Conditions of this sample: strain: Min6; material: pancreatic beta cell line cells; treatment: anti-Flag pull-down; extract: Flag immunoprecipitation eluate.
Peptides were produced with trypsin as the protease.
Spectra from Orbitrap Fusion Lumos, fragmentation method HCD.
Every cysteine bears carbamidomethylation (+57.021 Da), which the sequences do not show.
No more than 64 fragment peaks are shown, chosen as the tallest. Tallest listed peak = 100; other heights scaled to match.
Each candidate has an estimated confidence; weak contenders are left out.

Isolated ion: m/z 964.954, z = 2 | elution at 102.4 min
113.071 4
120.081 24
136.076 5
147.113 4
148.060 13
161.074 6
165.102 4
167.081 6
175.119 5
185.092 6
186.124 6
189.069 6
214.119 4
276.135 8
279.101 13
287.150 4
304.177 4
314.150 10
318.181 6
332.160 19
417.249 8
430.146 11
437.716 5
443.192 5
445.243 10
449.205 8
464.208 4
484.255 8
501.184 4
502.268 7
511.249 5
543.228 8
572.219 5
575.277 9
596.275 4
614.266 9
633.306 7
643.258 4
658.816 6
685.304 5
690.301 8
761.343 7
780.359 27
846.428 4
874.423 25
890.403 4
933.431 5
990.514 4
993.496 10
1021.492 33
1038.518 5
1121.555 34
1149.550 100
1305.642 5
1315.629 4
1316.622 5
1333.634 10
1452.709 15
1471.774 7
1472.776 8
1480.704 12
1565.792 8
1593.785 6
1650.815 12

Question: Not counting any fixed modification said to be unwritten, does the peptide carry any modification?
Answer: No modifications to list.

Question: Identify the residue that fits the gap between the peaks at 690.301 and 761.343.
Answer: Gap of 71.042 observed, consistent with residue mass 71.037 for alanine (A).

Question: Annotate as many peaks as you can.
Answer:
  120.08 immonium F
  148.06 y1
  161.07 internal-GM-CO
  167.08 internal-PS-H2O
  185.09 internal-PS
  189.07 internal-GM
  276.14 internal-FQ
  279.10 y2
  287.15 b2-NH3
  304.18 b2
  314.15 internal-PSF-H2O
  318.18 internal-FLG
  332.16 internal-PSF
  445.24 internal-PSFL
  449.21 y4
  464.21 b3
  502.27 internal-PSFLG
  511.25 b8^2+
  575.28 b9^2+
  596.28 y5
  633.31 internal-PSFLGM
  690.30 b5
  761.34 b6
  780.36 y7
  846.43 a7
  874.42 b7
  890.40 y8-H2O
  993.50 a8
  1021.49 b8
  1121.56 a9
  1149.55 b9
  1305.64 a11
  1315.63 b11-H2O
  1316.62 b11-H2O isotope
  1333.63 b11
  1452.71 a12
  1480.70 b12
  1565.79 a13
  1593.79 b13
  1650.82 b14

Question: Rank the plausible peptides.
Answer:
1. FRCPEALFQPSFLGME 99%

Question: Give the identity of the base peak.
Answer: Ion b9 is the peak at m/z 1149.550: the first 9 residues (FRCPEALFQ), charge 1+.

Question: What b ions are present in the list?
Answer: b2, b3, b5, b6, b7, b8, b9, b11, b12, b13 and b14.

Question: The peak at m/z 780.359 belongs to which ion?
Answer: The identity of the m/z 780.359 peak is y7: the last 7 residues (PSFLGME), charge 1+.